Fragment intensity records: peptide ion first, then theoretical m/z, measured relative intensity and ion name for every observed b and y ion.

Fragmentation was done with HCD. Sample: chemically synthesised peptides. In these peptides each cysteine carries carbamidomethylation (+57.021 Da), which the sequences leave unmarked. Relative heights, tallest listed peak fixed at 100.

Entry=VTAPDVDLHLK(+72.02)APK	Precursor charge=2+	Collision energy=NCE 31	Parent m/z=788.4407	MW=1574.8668
# mz;relative abundance;label
147.113;100;y1
201.123;26;b2
244.166;37;y2
272.160;18;b3
315.203;19;y3
439.777;3;y7(2+)
484.240;6;b5
515.319;2;y4
546.824;9;y9(2+)
604.338;2;y10(2+)
628.403;24;y5
652.864;88;y11(2+)
688.383;41;y12(2+)
765.462;6;y6
878.546;22;y7
948.479;7;b9
993.573;19;y8
1061.563;15;b10
1092.641;10;y9
1207.668;3;y10
1261.679;9;b11
1304.721;42;y11
1332.716;2;b12
1375.758;24;y12

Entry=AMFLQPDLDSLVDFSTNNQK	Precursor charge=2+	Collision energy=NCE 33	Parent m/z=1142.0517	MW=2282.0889
# mz;relative abundance;label
147.113;4;y1
203.085;62;b2
275.171;4;y2
350.153;100;b3
389.214;23;y3
463.237;16;b4
503.257;10;y4
591.296;5;b5
604.305;15;y5
691.337;28;y6
803.376;1;b7
838.405;34;y7
846.907;2;y15(2+)
916.460;2;b8
953.432;39;y8
1052.501;21;y9
1165.585;8;y10
1252.617;20;y11
1367.644;12;y12
1480.728;9;y13
1595.755;3;y14
1692.807;57;y15

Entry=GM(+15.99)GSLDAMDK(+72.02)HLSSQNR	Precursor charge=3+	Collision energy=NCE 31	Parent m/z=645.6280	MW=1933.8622
# mz;relative abundance;label
175.119;38;y1
205.064;73;b2
262.086;10;b3
289.162;14;y2
349.118;8;b4
417.220;9;y3
421.217;22;y7(2+)
462.202;4;b5
504.252;27;y4
521.275;32;y8(2+)
577.229;2;b6
578.789;18;y9(2+)
591.284;86;y5
616.258;1;b11(2+)
644.309;33;y10(2+)
679.828;78;y11(2+)
704.369;52;y6
737.341;100;y12(2+)
793.883;32;y13(2+)
837.399;12;y14(2+)
841.427;44;y7
865.910;94;y15(2+)
1041.544;14;y8
1156.571;19;y9
1287.611;8;y10
1358.648;5;y11
1473.675;4;y12

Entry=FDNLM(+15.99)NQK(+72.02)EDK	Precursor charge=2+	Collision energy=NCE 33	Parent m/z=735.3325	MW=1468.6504
# mz;relative abundance;label
147.113;47;y1
262.140;38;y2
263.103;59;b2
377.146;84;b3
391.182;28;y3
490.230;10;b4
591.298;69;y4
719.357;26;y5
833.400;100;y6
980.435;85;y7
1093.519;42;y8
1207.562;13;y9
1322.589;18;y10